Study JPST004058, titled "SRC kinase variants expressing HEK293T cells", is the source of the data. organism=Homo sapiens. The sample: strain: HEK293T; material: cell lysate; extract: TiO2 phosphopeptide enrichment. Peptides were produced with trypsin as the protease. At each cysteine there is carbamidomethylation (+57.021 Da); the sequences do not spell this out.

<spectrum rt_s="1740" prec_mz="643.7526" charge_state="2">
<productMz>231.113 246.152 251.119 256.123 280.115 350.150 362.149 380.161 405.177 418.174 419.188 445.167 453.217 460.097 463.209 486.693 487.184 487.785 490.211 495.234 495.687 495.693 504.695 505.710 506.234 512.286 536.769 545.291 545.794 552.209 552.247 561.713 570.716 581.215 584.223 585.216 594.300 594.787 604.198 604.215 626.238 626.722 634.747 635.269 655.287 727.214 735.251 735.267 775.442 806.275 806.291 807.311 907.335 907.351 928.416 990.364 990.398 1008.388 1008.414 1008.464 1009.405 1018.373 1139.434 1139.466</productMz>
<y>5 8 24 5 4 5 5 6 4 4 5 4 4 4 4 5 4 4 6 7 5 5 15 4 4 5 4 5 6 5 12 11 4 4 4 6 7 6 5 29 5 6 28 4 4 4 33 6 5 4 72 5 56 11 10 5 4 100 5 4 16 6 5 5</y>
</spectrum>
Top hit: FMTTAMY(+79.97)DAR
Probability correct: 99%
Mass error: +2.6 ppm
Share of listed intensity explained: 64%
Bonds covered: 7 of 9
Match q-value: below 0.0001
Protein: Regulator of nonsense transcripts 1 (UPF1, Q92900)
Organism: Homo sapiens
Precursor neutral mass: 1285.491 Da
Assignments:
246.152: y2
251.119: a2
362.149: b3-H2O
380.161: b3
405.177: int MTTA
445.167: y7-H2O 2+
463.209: b4-H2O
495.693: y8-H2O 2+
504.695: y8 2+
552.247: b5
561.713: y9-NH3 2+
604.215: y4
634.747: p-H2O 2+
735.251: y5
806.291: y6
907.335: y7
990.364: y8-H2O
1008.388: y8
1139.434: y9